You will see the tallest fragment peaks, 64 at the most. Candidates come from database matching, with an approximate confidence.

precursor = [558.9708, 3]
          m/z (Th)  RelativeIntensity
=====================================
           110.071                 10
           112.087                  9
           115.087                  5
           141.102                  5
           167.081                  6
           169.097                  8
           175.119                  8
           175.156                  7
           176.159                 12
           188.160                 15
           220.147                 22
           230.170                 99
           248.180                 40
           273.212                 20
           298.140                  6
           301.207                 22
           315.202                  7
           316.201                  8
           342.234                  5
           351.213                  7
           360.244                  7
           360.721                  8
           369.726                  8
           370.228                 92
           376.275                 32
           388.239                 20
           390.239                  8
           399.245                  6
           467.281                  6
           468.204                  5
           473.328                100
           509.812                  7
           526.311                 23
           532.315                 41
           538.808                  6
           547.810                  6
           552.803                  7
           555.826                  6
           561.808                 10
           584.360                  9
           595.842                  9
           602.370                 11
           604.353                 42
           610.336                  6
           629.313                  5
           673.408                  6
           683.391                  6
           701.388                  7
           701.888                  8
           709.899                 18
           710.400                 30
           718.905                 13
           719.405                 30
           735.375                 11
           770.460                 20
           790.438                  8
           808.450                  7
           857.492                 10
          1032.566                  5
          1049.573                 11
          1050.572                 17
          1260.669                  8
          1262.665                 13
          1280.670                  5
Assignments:
112.087,imm. R-NH3
141.102,int. PA-CO
169.097,int. PA
230.170,intact tag
273.212,a1
298.140,int. PAE
301.207,b1
351.213,int. PPR
360.721,b5-H3PO4²⁺
370.228,b2-H3PO4
376.275,y1
467.281,b3-H3PO4
468.204,b2
473.328,y2
526.311,precursor-H3PO4³⁺
552.803,b9-H3PO4²⁺
555.826,y8²⁺
584.360,y3-H2O
595.842,y9-NH3²⁺
602.370,y3
604.353,y9²⁺
673.408,y4
770.460,y5
857.492,y6
Proposed sequence: (tmt)-AS(ph)PPRSPAEPK(tmt)
Match probability: 0.99
Modified residues: a TMT 6/10/11-plex tag on the N-terminus, phosphorylation on S2 and a TMT 6/10/11-plex tag on K11 | Calculated mass: 1673.8908 Da | Error: -0.1 ppm | Intensity explained: 54% | Backbone bonds with an ion: 9 of 10 | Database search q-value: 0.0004 | Observed mass: 1673.891 Da | Order taken from the database: P4-R5

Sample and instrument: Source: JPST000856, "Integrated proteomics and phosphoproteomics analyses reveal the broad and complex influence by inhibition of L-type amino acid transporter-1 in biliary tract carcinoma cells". Derived from Homo sapiens. Recorded for this sample: strain: KKU-213; material: biliary tract cancer cells; extract: IMAC phosphopeptide enrichment. The sample was digested using trypsin. Tandem mass spectra were obtained on Q Exactive.